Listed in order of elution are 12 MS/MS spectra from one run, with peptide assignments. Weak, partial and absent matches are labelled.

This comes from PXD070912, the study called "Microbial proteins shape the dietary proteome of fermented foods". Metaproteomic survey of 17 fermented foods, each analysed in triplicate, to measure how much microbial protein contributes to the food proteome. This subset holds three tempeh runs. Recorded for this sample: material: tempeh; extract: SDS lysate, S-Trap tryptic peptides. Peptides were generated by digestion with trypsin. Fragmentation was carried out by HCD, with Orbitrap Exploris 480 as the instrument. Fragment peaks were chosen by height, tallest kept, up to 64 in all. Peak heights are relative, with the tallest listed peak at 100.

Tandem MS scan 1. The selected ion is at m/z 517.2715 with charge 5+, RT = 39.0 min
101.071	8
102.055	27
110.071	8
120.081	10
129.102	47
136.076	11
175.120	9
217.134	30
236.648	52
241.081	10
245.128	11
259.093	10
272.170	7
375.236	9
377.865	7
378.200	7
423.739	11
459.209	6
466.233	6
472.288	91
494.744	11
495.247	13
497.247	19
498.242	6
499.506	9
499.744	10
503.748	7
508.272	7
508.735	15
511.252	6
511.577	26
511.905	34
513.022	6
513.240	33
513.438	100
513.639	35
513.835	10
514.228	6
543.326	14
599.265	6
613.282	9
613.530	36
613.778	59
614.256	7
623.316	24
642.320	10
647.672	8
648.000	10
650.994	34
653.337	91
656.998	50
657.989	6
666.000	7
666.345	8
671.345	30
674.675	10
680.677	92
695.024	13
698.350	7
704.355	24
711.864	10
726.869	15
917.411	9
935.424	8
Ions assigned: 375.24 -> y(3) +VRT | 472.29 -> y(4) +P | 236.65 -> y(4)(2+) | 543.33 -> y(5) +A | 272.17 -> y(5)(2+) | 497.25 -> b(9)(2+) | 623.32 -> b(19)(3+) | 657.00 -> b(20)(3+) +T | 680.68 -> b(21)(3+) +A | 704.36 -> b(22)(3+) +A | 102.06 -> y(1)-H2O | 101.07 -> Q immonium
Possible sequences:
1) RDDAPRPGQPGGQGPRPAGTAAPVRT - 0.60
2) something unlisted - 0.40

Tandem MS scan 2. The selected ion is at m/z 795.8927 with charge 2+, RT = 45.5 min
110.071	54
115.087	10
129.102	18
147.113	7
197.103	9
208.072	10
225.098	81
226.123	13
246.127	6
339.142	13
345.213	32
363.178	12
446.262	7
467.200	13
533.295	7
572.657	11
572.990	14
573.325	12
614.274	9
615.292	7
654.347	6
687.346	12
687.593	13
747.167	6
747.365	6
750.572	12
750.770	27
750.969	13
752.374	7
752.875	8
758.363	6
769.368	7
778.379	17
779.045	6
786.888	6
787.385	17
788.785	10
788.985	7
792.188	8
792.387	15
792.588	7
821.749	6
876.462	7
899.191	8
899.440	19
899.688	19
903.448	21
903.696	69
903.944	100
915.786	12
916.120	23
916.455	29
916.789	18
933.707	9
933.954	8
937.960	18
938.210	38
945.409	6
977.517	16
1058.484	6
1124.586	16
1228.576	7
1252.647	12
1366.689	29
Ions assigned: 147.11 -> y(1) +K | 345.21 -> y(3) +PT | 446.26 -> y(4) +T | 533.30 -> y(5) +S | 876.46 -> y(8) +TEL | 977.52 -> y(9) +T | 1124.59 -> y(10) +F | 1252.65 -> y(11) +Q | 1366.69 -> y(12) +N | 752.37 -> y(13)(2+) +H | 225.10 -> b(2) +SH | 339.14 -> b(3) +N | 467.20 -> b(4) +Q | 614.27 -> b(5) +F | 945.41 -> b(8) +TTE | 1058.48 -> b(9) +L | 129.10 -> y(1)-H2O | 197.10 -> a(2) | 786.89 -> parent-H2O(2+) | 787.39 -> parent-NH3(2+) | 110.07 -> H immonium | 752.88 -> y(13)(2+) M+1
Possible sequences:
1) SHNQFTTELSTPTK - 0.99
Modifications: none

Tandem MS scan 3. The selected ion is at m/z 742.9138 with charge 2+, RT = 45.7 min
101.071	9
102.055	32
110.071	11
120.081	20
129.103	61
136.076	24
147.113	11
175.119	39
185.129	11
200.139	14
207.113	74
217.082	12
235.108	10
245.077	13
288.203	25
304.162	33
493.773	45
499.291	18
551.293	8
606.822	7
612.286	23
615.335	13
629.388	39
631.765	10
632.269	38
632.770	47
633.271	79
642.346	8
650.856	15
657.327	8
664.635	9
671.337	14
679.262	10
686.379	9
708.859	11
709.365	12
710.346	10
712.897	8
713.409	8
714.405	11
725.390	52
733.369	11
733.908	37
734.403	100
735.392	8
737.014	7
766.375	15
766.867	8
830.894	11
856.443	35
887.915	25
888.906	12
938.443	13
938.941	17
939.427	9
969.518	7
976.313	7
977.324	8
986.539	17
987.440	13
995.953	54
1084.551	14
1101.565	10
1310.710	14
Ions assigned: 175.12 -> y(1) +R | 288.20 -> y(2) +L | 629.39 -> y(5) +ANR | 986.54 -> y(8) +LED | 493.77 -> y(8)(2+) | 1101.57 -> y(9) +D | 551.29 -> y(9)(2+) | 615.34 -> y(10)(2+) +K | 650.86 -> y(11)(2+) +A | 686.38 -> y(12)(2+) +A | 185.13 -> b(2) +LA | 499.29 -> b(5) +AKD | 856.44 -> b(8) +LED | 1310.71 -> b(12) | 969.52 -> y(8)-NH3 | 1084.55 -> y(9)-NH3 | 606.82 -> y(10)-NH3(2+) | 642.35 -> y(11)-NH3(2+) | 733.91 -> parent-H2O(2+) | 734.40 -> parent-NH3(2+) | 102.06 -> E immonium
Possible sequences:
1) LAAKDLEDANRLR - 0.99
Modifications: none

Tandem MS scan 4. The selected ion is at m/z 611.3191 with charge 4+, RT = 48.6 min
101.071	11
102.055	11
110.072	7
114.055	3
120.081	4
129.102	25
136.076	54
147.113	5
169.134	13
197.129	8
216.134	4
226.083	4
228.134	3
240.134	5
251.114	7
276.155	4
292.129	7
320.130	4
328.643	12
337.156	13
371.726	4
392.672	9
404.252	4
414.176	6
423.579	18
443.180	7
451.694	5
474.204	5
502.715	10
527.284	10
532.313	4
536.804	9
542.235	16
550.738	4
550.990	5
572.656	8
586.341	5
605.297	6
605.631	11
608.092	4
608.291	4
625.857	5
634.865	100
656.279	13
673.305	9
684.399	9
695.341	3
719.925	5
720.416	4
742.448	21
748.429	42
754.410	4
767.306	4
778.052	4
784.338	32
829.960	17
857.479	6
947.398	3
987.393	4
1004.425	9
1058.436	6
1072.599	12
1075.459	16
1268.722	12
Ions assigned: 147.11 -> y(1) +K | 276.16 -> y(2) +E | 404.25 -> y(3) +K | 532.31 -> y(4) +Q | 742.45 -> y(6) +PI | 371.73 -> y(6)(2+) | 857.48 -> y(7) +D | 1072.60 -> y(9) +SK | 536.80 -> y(9)(2+) | 586.34 -> y(10)(2+) +V | 1268.72 -> y(11) +P | 634.87 -> y(11)(2+) | 423.58 -> y(11)(3+) | 684.40 -> y(12)(2+) +V | 748.43 -> y(14)(2+) +GA | 829.96 -> y(15)(2+) +Y | 114.06 -> b(1) +(ac)-A | 251.11 -> b(2) +H | 414.18 -> b(3) +Y | 542.24 -> b(4) +Q | 656.28 -> b(5) +N | 328.64 -> b(5)(2+) | 784.34 -> b(6) +Q | 392.67 -> b(6)(2+) | 947.40 -> b(7) +Y | 474.20 -> b(7)(2+) | 1004.43 -> b(8) +G | 502.72 -> b(8)(2+) | 1075.46 -> b(9) +A | 129.10 -> y(1)-H2O | 625.86 -> y(11)-H2O(2+) | 320.13 -> b(5)-NH3(2+) | 767.31 -> b(6)-NH3 | 987.39 -> b(8)-NH3 | 1058.44 -> b(9)-NH3 | 169.13 -> VP-CO internal | 197.13 -> VP internal | 216.13 -> SK internal | 228.13 -> GAV internal | 292.13 -> YQ internal | 527.28 -> PVSKD internal | 101.07 -> Q immonium | 102.06 -> E immonium | 110.07 -> H immonium | 136.08 -> Y immonium
Possible sequences:
1) (ac)-AHYQNQYGAVPVSKDPIQKEK - 0.99
Modifications: acetylation on the N-terminus

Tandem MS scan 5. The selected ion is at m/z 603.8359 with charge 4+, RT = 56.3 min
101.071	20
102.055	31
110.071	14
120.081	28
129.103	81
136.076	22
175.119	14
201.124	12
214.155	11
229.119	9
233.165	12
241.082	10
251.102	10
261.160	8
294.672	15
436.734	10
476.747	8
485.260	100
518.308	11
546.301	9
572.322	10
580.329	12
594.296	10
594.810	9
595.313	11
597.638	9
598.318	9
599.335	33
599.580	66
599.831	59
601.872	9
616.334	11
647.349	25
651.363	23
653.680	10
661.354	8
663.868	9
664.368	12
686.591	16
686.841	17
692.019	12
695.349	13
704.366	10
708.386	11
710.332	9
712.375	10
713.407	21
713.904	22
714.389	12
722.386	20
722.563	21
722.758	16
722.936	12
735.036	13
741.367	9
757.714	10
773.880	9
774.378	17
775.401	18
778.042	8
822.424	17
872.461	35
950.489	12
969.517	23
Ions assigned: 175.12 -> y(1) +R | 518.31 -> y(4) +SQK | 647.35 -> y(5) +E | 775.40 -> y(6) +Q | 872.46 -> y(7) +P | 436.73 -> y(7)(2+) | 969.52 -> y(8) +P | 485.26 -> y(8)(2+) | 712.38 -> b(6) | 616.33 -> b(10)(2+) | 661.35 -> b(17)(3+) | 476.75 -> y(8)-NH3(2+) | 695.35 -> b(6)-NH3 | 663.87 -> b(11)-H2O(2+) | 664.37 -> b(11)-NH3(2+) | 713.41 -> b(12)-H2O(2+) | 713.90 -> b(12)-NH3(2+) | 101.07 -> a(1) | 214.16 -> a(2) | 599.34 -> parent-H2O(4+) | 599.58 -> parent-NH3(4+) | 233.17 -> FL-CO internal | 261.16 -> FL internal | 102.06 -> E immonium | 120.08 -> F immonium | 599.83 -> parent-NH3(4+) M+1
Possible sequences:
1) QIKNNNPFKFLVPPQESQKR - 0.90
Modifications: none

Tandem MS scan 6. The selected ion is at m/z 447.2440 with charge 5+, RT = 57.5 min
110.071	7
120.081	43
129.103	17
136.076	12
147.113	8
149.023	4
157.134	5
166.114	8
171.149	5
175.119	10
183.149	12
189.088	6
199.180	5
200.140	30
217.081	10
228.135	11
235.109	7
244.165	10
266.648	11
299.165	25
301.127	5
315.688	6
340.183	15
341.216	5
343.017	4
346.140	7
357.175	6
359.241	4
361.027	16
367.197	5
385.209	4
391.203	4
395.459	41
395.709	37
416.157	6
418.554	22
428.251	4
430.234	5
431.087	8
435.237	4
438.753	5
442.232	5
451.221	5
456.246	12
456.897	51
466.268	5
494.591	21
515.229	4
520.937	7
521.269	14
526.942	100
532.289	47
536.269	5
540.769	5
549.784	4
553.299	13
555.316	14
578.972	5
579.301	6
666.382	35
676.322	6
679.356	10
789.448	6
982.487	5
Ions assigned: 175.12 -> y(1) +R | 166.11 -> y(2)(2+) +R | 299.17 -> y(4)(2+) +HE | 418.55 -> y(11)(3+) | 456.90 -> y(12)(3+) +D | 494.59 -> y(13)(3+) +I | 526.94 -> y(14)(3+) +P | 578.97 -> y(16)(3+) +GV | 385.21 -> b(4) | 555.32 -> b(6) +LG | 676.32 -> y(12)-NH3(2+) | 367.20 -> b(4)-H2O | 171.15 -> a(2) | 341.22 -> ALGV internal | 357.18 -> DALG internal | 110.07 -> H immonium
Possible sequences:
1) VVDALGVPIDGRGALSDHERR - 0.99
Modifications: none

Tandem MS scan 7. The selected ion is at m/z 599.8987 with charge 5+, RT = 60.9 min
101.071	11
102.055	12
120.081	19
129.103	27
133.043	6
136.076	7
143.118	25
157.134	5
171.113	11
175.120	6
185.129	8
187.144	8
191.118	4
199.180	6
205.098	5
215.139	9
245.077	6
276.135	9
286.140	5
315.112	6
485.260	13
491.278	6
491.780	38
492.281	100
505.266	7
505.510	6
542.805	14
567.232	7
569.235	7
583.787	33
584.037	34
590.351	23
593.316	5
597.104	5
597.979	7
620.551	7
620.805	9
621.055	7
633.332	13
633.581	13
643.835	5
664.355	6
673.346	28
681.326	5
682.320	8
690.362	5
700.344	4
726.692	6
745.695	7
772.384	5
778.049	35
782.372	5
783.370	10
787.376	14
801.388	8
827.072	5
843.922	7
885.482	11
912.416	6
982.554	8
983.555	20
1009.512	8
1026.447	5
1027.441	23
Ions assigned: 175.12 -> y(1) +R | 643.84 -> y(11)(2+) | 597.98 -> y(15)(3+) | 1009.51 -> y(17)(2+) +PE | 673.35 -> y(17)(3+) | 726.69 -> y(18)(3+) +C(cam) | 745.70 -> y(19)(3+) +G | 778.05 -> y(20)(3+) +P | 827.07 -> y(21)(3+) +F | 664.36 -> b(7) | 101.07 -> a(2) | 102.06 -> E immonium | 120.08 -> F immonium | 133.04 -> C(cam) immonium
Possible sequences:
1) GAIGFAFPGC(cam)PETFEKPQQQSSRRGSR - 0.90
Modifications: carbamidomethylation on C10

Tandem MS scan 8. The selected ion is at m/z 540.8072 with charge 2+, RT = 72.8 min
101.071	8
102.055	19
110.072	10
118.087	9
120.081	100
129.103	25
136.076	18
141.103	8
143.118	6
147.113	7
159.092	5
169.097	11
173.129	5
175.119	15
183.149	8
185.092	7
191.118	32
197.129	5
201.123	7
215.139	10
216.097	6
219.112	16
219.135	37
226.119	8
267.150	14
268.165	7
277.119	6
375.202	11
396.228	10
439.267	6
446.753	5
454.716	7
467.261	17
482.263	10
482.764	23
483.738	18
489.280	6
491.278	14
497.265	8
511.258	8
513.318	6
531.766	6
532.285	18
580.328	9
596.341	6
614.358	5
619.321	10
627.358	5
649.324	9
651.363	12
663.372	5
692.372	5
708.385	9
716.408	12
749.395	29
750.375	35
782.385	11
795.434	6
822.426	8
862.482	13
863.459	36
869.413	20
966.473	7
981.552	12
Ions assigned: 118.09 -> y(1) +V | 219.14 -> y(2) +T | 614.36 -> y(6) | 169.10 -> b(2) +AP | 268.17 -> b(3) +V | 396.23 -> b(5) +AG | 467.26 -> b(6) +A | 692.37 -> b(8) +PQ | 749.40 -> b(9) +G | 862.48 -> b(10) +L | 201.12 -> y(2)-H2O | 596.34 -> y(6)-H2O | 795.43 -> y(9)-H2O | 141.10 -> a(2) | 439.27 -> a(6) | 532.29 -> parent-NH3(2+) | 226.12 -> GAP internal | 101.07 -> Q immonium
Possible sequences:
1) APVAGAPQGLTV - 0.99
Modifications: none

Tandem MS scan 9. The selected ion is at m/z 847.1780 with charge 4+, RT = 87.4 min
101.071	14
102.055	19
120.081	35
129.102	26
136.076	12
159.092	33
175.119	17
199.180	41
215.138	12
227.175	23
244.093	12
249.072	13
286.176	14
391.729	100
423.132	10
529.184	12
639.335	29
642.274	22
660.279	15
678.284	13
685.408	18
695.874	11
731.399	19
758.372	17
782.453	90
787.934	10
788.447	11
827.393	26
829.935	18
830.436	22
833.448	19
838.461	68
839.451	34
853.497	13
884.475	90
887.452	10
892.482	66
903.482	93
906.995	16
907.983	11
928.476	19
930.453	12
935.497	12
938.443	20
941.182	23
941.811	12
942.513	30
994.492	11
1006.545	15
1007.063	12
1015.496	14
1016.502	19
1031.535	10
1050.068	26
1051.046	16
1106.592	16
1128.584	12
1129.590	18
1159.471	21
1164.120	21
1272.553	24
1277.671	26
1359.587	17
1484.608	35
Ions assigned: 175.12 -> y(1) +R | 685.41 -> y(6) | 782.45 -> y(7) +P | 391.73 -> y(7)(2+) | 853.50 -> y(8) +A | 833.45 -> y(15)(2+) | 907.00 -> y(16)(2+) +F | 942.51 -> y(17)(2+) +A | 1006.55 -> y(18)(2+) +Q | 1050.07 -> y(19)(2+) +S | 1106.59 -> y(20)(2+) +L | 1164.12 -> y(21)(2+) +D | 1277.67 -> y(24)(2+) +GGL | 884.48 -> y(25)(3+) +P | 903.48 -> y(26)(3+) +G | 941.18 -> y(27)(3+) +L | 678.28 -> b(7) | 244.09 -> b(3)-H2O | 660.28 -> b(7)-H2O | 215.14 -> TL internal | 101.07 -> Q immonium | 120.08 -> F immonium
Possible sequences:
1) SSSDSTLGPGGLDLSQAFFRPINNAAPPSPTKR - 0.90
Modifications: none

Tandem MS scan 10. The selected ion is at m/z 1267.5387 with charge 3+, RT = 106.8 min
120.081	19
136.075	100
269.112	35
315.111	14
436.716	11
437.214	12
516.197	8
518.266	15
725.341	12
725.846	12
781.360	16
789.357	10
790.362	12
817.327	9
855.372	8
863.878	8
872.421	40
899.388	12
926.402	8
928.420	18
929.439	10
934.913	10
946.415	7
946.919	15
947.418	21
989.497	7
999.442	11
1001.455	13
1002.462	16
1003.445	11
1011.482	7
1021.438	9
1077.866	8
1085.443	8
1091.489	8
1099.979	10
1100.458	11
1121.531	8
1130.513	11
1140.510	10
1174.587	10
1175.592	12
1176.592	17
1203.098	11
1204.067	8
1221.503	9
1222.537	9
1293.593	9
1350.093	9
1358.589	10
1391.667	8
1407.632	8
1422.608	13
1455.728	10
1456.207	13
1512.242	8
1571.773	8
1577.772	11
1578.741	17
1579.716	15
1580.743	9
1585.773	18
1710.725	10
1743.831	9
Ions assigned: 269.11 -> y(2) +YS | 1085.44 -> y(10) | 781.36 -> b(7) | 928.42 -> b(8) +F | 1140.51 -> b(10) +PD | 863.88 -> b(15)(2+) | 899.39 -> b(16)(2+) +A | 934.91 -> b(17)(2+) +A | 1099.98 -> b(21)(2+) | 1358.59 -> b(26)(2+) | 855.37 -> b(15)-NH3(2+) | 926.40 -> b(17)-NH3(2+) | 1350.09 -> b(26)-NH3(2+) | 120.08 -> F immonium | 136.08 -> Y immonium
Possible sequences:
1) GFGSEFRFPDQNENTAAGASDPFSSVTAEGDDDLYS - 0.90
Modifications: none

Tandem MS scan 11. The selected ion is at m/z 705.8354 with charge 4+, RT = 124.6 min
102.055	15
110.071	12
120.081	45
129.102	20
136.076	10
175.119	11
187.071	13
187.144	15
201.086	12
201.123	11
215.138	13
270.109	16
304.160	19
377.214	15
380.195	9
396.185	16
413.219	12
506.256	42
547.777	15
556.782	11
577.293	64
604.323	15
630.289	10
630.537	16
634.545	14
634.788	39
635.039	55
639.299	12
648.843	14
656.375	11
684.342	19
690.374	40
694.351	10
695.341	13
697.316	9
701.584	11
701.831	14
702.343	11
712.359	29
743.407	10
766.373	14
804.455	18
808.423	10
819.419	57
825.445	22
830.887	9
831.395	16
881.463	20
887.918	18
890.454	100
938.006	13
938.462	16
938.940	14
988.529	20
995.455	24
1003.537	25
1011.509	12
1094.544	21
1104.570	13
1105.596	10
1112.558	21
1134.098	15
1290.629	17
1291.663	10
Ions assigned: 175.12 -> y(1) +R | 304.16 -> y(2) +E | 766.37 -> y(13)(2+) | 830.89 -> y(14)(2+) +E | 887.92 -> y(15)(2+) +N | 995.46 -> y(17)(2+) +NT | 684.34 -> b(6) | 701.58 -> parent-NH3(4+) | 102.06 -> E immonium | 110.07 -> H immonium | 120.08 -> F immonium | 701.83 -> parent-NH3(4+) M+1 | 831.40 -> y(14)(2+) M+1
Possible sequences:
1) HFLAQSFNTNEDTAEKLRSPDDER - 0.90
Modifications: none
Another precursor seems to contribute: QAGGVLDAIGETIAEIAETTR/3 at m/z 705.70, with 377.21 -> y(3) | 506.26 -> y(4) | 577.29 -> y(5) | 690.37 -> y(6) | 712.36 -> b(8) | 819.42 -> y(7) | 825.45 -> b(9) | 890.45 -> y(8) | 1003.54 -> y(9) | 1011.51 -> b(11) | 1112.56 -> b(12)

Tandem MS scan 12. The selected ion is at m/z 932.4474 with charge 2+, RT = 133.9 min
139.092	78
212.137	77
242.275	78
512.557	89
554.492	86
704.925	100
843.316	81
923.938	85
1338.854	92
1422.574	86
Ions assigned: 843.32 -> b(7) | 923.94 -> parent-NH3(2+)
Possible sequences:
1) DNPNWTDDTKAIQAFK - 0.60
2) something unlisted - 0.40